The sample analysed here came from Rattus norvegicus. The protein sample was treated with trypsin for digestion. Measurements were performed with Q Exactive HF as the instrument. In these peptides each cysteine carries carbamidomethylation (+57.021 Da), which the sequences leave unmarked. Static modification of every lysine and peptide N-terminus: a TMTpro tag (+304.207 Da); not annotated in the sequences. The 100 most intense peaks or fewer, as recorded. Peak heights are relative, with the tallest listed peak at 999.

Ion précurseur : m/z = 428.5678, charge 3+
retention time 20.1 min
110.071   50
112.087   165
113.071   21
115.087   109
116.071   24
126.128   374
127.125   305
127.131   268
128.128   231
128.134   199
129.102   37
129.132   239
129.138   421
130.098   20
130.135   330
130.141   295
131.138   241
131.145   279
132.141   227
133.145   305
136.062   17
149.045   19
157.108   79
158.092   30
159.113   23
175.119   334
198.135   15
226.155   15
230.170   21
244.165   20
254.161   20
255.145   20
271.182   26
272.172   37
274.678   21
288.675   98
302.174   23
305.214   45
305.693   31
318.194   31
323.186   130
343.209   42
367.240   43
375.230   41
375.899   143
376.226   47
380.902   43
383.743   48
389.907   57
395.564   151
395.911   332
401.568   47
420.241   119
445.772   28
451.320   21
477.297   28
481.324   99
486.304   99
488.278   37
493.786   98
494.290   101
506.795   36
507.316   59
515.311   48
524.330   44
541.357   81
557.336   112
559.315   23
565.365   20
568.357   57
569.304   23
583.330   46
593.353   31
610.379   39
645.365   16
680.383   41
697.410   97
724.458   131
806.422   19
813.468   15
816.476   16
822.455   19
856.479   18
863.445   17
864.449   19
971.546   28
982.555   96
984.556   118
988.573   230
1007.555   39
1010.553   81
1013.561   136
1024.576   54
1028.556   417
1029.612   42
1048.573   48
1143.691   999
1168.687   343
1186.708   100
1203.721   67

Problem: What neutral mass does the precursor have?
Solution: Take the m/z, subtract 1.00728, multiply what remains by 3, and you get 1282.682 Da.

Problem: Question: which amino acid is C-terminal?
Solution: Residue: arginine (R).

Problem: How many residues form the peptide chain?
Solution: It contains 7 residues.

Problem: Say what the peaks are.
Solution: 112.087 imm R-NH3 | 126.128 tag reporter | 127.125 tag reporter | 127.131 tag reporter | 128.128 tag reporter | 128.134 tag reporter | 129.132 tag reporter | 129.138 tag reporter | 130.135 tag reporter | 130.141 tag reporter | 131.138 tag reporter | 131.145 tag reporter | 132.141 tag reporter | 133.145 tag reporter | 157.108 y1-H2O | 158.092 y1-NH3 | 175.119 y1 | 271.182 y4²⁺ | 288.675 b2²⁺ | 305.214 intact tag | 305.693 y5-H3PO4²⁺ | 323.186 b3-H3PO4²⁺ | 383.743 y6-H3PO4²⁺ | 395.911 p-H3PO4³⁺ | 420.241 b1 | 524.330 y4-NH3 | 541.357 y4 | 559.315 b2-NH3 | 610.379 y5-H3PO4 | 645.365 b3-H3PO4 | 864.449 y6

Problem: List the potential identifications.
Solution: DRS[Phospho]PLRR - 98%